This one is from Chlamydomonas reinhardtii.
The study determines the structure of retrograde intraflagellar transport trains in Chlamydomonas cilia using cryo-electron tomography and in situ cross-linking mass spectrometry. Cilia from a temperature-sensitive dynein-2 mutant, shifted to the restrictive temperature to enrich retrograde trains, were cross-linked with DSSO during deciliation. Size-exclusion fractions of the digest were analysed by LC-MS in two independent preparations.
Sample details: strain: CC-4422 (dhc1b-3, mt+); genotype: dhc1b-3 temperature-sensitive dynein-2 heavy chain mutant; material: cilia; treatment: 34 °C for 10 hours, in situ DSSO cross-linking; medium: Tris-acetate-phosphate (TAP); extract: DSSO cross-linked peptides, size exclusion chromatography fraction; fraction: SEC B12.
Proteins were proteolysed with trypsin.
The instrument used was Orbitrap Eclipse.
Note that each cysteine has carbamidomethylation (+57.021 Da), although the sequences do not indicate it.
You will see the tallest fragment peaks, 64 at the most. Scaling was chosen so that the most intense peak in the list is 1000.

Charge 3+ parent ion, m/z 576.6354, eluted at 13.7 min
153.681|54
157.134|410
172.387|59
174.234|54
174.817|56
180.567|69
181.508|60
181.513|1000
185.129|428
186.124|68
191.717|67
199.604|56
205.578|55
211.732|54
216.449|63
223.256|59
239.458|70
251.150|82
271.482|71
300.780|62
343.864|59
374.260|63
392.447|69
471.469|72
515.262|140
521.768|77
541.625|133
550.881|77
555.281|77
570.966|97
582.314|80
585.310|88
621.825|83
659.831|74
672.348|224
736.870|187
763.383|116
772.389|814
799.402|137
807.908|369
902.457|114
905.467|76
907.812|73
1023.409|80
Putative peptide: LAAETSIHSDAGDKKGK [fairly confident]
PTMs: none
Elemental formula: C72H122N22O27
Monoisotopic mass: 1726.8850 Da
Precursor mass error: -0.4 ppm
Bond coverage: 7 of 16
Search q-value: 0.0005
Neutral mass: 1726.884 Da
Peaks accounted for:
157.134 a2
185.129 b2
186.124 y2-18
251.150 internal-IH
515.262 y15(3+)
521.768 y10(2+)
555.281 b6-18
621.825 y12(2+)
672.348 y13(2+)
736.870 y14(2+)
763.383 y15-18(2+)
772.389 y15(2+)
799.402 y16-17(2+)
807.908 y16(2+)
905.467 y9